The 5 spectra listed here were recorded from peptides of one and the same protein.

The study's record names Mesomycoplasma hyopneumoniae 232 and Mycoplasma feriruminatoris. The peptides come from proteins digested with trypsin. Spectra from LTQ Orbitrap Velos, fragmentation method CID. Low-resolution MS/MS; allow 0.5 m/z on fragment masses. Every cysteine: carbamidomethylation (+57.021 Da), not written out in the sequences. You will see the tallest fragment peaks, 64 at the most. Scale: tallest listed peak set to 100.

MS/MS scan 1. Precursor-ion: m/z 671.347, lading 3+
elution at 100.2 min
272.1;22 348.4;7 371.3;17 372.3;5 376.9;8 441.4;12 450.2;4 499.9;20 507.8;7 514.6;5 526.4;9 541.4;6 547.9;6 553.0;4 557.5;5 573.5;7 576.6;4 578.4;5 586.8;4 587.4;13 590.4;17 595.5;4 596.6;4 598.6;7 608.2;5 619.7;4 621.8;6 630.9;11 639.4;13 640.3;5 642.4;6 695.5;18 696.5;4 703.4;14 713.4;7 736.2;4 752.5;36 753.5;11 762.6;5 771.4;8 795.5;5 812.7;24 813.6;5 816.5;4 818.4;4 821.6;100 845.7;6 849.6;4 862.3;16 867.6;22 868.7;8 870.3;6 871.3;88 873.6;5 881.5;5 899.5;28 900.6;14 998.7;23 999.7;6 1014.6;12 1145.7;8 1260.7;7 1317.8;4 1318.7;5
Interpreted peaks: 272.1 [y2 +PR], 371.3 [y3 +V], 598.6 [y5 +NL], 695.5 [y6 +P], 348.4 [y6(2+)], 752.5 [y7 +G], 376.9 [y7(2+)], 867.6 [y8 +D], 1014.6 [y9 +F], 507.8 [y9(2+)], 557.5 [y10(2+) +V], 713.4 [y13(2+) +PSQ], 587.4 [b5], 771.4 [b7 +PS], 899.5 [b8 +Q], 998.7 [b9 +V], 499.9 [b9(2+)], 1145.7 [b10 +F], 573.5 [b10(2+)], 1260.7 [b11 +D], 630.9 [b11(2+)], 1317.8 [b12 +G], 821.6 [b15(2+) +PNL], 871.3 [b16(2+) +V], 849.6 [y8-H2O], 881.5 [b8-H2O], 812.7 [b15-H2O(2+)], 862.3 [b16-H2O(2+)], 372.3 [y3 isotope], 696.5 [y6 isotope], 753.5 [y7 isotope], 868.7 [y8 isotope], 900.6 [b8 isotope], 999.7 [b9 isotope]
Call: NPFLDPSQVFDGPNLVPR (0.99)

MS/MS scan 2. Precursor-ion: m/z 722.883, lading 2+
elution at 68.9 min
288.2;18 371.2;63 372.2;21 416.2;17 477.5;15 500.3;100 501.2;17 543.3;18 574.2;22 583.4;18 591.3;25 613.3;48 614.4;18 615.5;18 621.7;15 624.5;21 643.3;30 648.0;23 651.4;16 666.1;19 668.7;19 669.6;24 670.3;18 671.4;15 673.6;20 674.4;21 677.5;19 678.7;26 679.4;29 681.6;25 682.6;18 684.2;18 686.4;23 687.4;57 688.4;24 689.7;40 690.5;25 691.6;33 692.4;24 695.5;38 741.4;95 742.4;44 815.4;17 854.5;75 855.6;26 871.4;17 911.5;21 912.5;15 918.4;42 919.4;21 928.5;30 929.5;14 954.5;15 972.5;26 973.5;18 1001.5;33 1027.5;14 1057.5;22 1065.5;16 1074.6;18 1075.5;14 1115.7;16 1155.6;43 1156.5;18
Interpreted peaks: 371.2 [y3 +PVR], 500.3 [y4 +E], 613.3 [y5 +I], 741.4 [y6 +Q], 854.5 [y7 +I], 1001.5 [y8 +F], 1115.7 [y9 +N], 615.5 [y10(2+) +N], 591.3 [b5], 1074.6 [b9], 574.2 [b5-NH3], 815.4 [b7-NH3], 928.5 [b8-NH3], 1057.5 [b9-NH3], 416.2 [a4], 372.2 [y3 isotope], 501.2 [y4 isotope], 614.4 [y5 isotope], 742.4 [y6 isotope], 855.6 [y7 isotope], 929.5 [b8-NH3 isotope], 1075.5 [b9 isotope]
Call: NTNNFIQIEPVR (0.99)

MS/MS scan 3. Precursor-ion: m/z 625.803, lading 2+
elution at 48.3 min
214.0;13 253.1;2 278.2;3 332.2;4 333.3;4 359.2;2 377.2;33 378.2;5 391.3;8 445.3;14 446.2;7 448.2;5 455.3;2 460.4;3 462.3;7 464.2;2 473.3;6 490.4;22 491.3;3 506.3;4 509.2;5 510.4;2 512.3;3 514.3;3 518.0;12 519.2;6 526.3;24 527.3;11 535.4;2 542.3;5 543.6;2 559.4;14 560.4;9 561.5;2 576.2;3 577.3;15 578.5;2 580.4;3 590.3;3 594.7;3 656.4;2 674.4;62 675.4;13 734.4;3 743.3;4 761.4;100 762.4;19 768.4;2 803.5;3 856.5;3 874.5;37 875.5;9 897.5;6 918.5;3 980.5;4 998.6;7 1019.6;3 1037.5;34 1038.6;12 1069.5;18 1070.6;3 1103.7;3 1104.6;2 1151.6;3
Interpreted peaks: 333.3 [y3 +GKE], 448.2 [y4 +D], 674.4 [y6 +PE], 761.4 [y7 +S], 874.5 [y8 +L], 1037.5 [y9 +Y], 1151.6 [y10 +N], 214.0 [b2 +VN], 377.2 [b3 +Y], 490.4 [b4 +L], 803.5 [b7 +SPE], 918.5 [b8 +D], 1103.7 [b10 +GK], 743.3 [y7-H2O], 856.5 [y8-H2O], 1019.6 [y9-H2O], 359.2 [b3-H2O], 473.3 [b4-NH3], 559.4 [b5-H2O], 462.3 [a4], 577.3 [y5 or b5], 378.2 [b3 isotope], 491.3 [b4 isotope], 675.4 [y6 isotope], 762.4 [y7 isotope], 875.5 [y8 isotope], 1038.6 [y9 isotope], 1104.6 [b10 isotope]
Call: VNYLSPEDGKE (0.90)

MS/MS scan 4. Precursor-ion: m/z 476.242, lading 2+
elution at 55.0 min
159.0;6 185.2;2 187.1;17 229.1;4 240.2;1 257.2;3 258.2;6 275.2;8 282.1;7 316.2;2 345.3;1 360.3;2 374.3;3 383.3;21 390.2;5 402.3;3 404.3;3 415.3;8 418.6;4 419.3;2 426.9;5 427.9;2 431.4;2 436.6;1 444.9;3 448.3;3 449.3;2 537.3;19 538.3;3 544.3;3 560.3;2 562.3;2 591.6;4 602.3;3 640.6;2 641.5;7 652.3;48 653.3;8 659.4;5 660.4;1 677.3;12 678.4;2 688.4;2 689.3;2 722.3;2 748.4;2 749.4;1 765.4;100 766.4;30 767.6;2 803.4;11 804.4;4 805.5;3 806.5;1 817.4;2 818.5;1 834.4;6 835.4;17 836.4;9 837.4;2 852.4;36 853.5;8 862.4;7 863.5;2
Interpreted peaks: 275.2 [y2 +QK], 390.2 [y3 +D], 537.3 [y4 +F], 652.3 [y5 +D], 765.4 [y6 +L], 383.3 [y6(2+)], 852.4 [y7 +S], 426.9 [y7(2+)], 187.1 [b2 +VS], 415.3 [b4 +LD], 562.3 [b5 +F], 677.3 [b6 +D], 257.2 [y2-H2O], 258.2 [y2-NH3], 834.4 [y7-H2O], 835.4 [y7-NH3], 282.1 [b3-H2O], 544.3 [b5-H2O], 659.4 [b6-H2O], 159.0 [a2], 538.3 [y4 isotope], 653.3 [y5 isotope], 660.4 [b6-H2O isotope], 678.4 [b6 isotope], 766.4 [y6 isotope], 836.4 [y7-NH3 isotope], 853.5 [y7 isotope]
Call: VSLDFDQK (0.99)

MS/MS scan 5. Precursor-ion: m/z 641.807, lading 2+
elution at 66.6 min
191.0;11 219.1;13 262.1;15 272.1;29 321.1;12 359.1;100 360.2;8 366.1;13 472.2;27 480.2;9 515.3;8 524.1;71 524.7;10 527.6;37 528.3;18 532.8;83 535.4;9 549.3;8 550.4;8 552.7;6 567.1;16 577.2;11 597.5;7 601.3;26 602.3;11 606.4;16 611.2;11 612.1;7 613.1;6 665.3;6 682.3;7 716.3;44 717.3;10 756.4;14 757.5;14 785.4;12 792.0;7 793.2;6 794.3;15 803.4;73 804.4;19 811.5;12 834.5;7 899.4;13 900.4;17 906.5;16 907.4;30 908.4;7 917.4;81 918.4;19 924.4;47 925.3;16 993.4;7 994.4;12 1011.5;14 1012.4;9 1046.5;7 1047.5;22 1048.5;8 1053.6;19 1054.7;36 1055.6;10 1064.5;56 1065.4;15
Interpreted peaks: 272.1 [y2 +PR], 359.1 [y3 +S], 472.2 [y4 +I], 601.3 [y5 +E], 716.3 [y6 +D], 803.4 [y7 +S], 917.4 [y8 +N], 1064.5 [y9 +F], 532.8 [y9(2+)], 606.4 [y10(2+) +F], 219.1 [b2 +AF], 366.1 [b3 +F], 480.2 [b4 +N], 567.1 [b5 +S], 682.3 [b6 +D], 924.4 [b8 +EI], 1011.5 [b9 +S], 785.4 [y7-H2O], 899.4 [y8-H2O], 1046.5 [y9-H2O], 1047.5 [y9-NH3], 549.3 [b5-H2O], 665.3 [b6-NH3], 794.3 [b7-NH3], 907.4 [b8-NH3], 993.4 [b9-H2O], 994.4 [b9-NH3], 191.0 [a2], 360.2 [y3 isotope], 602.3 [y5 isotope], 717.3 [y6 isotope], 804.4 [y7 isotope], 908.4 [b8-NH3 isotope], 918.4 [y8 isotope], 925.3 [b8 isotope], 1012.4 [b9 isotope], 1048.5 [y9-NH3 isotope], 1065.4 [y9 isotope]
Call: AFFNSDEISPR (0.99)

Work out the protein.
Solute-binding protein family 5 domain-containing protein (mhp164, Q601N8, Mesomycoplasma hyopneumoniae).

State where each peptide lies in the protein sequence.
VSLDFDQK (238-245), NPFLDPSQVFDGPNLVPR (321-338), NTNNFIQIEPVR (649-660), AFFNSDEISPR (698-708), VNYLSPEDGKE (882-892).

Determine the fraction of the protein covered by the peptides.
The peptides include 60 of the 892 residues of the protein (7%).